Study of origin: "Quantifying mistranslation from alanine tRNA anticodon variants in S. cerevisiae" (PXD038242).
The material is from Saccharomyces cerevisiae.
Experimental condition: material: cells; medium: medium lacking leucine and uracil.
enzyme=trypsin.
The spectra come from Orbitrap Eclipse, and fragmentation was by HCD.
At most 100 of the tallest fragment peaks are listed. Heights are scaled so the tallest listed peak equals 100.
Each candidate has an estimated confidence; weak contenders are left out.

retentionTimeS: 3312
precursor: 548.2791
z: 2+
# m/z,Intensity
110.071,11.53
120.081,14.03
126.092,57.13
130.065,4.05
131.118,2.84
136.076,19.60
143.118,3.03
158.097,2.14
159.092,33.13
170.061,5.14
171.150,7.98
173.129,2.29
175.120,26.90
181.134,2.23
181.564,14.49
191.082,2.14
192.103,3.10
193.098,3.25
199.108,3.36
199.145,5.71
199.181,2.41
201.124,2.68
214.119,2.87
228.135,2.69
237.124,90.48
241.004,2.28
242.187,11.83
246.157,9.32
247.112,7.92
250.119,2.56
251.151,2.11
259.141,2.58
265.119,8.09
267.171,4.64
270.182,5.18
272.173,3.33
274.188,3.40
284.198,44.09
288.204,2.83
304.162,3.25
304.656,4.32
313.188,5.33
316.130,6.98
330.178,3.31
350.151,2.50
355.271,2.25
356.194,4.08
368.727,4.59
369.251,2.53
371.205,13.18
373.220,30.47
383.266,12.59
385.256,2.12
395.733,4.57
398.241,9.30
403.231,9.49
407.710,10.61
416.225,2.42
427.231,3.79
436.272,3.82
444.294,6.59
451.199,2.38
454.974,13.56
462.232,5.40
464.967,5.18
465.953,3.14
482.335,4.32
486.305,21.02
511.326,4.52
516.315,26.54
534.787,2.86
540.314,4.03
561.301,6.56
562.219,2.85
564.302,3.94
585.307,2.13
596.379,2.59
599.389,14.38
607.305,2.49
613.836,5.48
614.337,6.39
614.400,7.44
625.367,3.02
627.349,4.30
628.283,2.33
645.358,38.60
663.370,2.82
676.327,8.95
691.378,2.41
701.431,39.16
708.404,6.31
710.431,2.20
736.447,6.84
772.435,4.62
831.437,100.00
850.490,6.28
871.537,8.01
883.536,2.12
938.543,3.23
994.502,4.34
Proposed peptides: {"TYWELVER": 0.99}
PTMs: none; Theoretical neutral mass: 1094.5397 Da; Bond coverage: 7 of 7; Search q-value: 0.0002; From protein: Endoplasmic reticulum mannosyl-oligosaccharide 1,2-alpha-mannosidase (MNS1, P32906); Protein positions: 226-233; Taxon: Saccharomyces cerevisiae
What each peak is: 831.44 y6, 237.12 a2, 645.36 y5, 159.09 immonium W, 175.12 y1, 516.32 y4, 136.08 immonium Y, 407.71 y6-NH3++, 403.23 y3, 265.12 b2, 247.11 b2-H2O, 316.13 internal WE, 994.50 y7, 627.35 y5-H2O, 304.16 y2, 350.15 internal YW, 416.23 y6++, 451.20 b3